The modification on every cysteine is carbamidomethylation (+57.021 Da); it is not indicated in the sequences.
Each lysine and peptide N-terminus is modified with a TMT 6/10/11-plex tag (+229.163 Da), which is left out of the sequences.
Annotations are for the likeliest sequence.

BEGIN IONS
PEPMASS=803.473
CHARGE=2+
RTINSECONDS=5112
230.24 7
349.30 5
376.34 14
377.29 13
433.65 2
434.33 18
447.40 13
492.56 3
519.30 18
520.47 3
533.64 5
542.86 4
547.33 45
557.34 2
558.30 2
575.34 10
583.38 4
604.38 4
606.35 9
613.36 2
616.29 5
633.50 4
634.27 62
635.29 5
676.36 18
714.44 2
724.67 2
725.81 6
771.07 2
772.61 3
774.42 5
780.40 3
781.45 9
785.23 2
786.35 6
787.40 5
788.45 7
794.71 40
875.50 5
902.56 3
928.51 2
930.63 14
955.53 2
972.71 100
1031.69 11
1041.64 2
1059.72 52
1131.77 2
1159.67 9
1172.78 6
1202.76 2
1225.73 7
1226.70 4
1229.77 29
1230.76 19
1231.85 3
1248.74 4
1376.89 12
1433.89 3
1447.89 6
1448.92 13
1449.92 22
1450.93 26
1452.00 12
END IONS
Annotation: 376.34 -> y1 +K, 447.40 -> y2 +A, 575.34 -> y3 +Q, 676.36 -> y4 +T, 875.50 -> y6 +AQ, 972.71 -> y7 +P, 1059.72 -> y8 +S, 1172.78 -> y9 +L, 1229.77 -> y10 +G, 377.29 -> b1 +F, 434.33 -> b2 +G, 547.33 -> b3 +L, 634.27 -> b4 +S, 930.63 -> b7 +PAQ, 1031.69 -> b8 +T, 1159.67 -> b9 +Q, 1230.76 -> b10 +A, 557.34 -> y3-H2O, 955.53 -> y7-NH3, 1041.64 -> y8-H2O, 616.29 -> b4-H2O, 714.44 -> b5-NH3, 349.30 -> a1, 519.30 -> a3, 902.56 -> a7, 1202.76 -> a10, 606.35 -> a4 or y10-H2O^2, 794.71 -> precursor-H2O^2, 635.29 -> b4+i, 1231.85 -> b10+i
Match: FGLSPAQTQAK (prob. 99%)
Modifications: only the fixed ones; Theoretical neutral mass: 1604.9292 Da; Intensity explained: 73%; Backbone bonds with an ion: 9 of 10; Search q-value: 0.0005; Precursor neutral mass: 1604.931 Da

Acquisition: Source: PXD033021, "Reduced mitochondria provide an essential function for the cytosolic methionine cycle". Sample organism: Paratrimastix pyriformis. Conditions of this sample: material: cells; tmt channels: differential centrifugation subcellular fractions (LOPIT). Proteolysis: trypsin. Fragmentation by CID; spectra measured on Orbitrap Fusion. The fragment scans are low resolution (about ±0.5 m/z).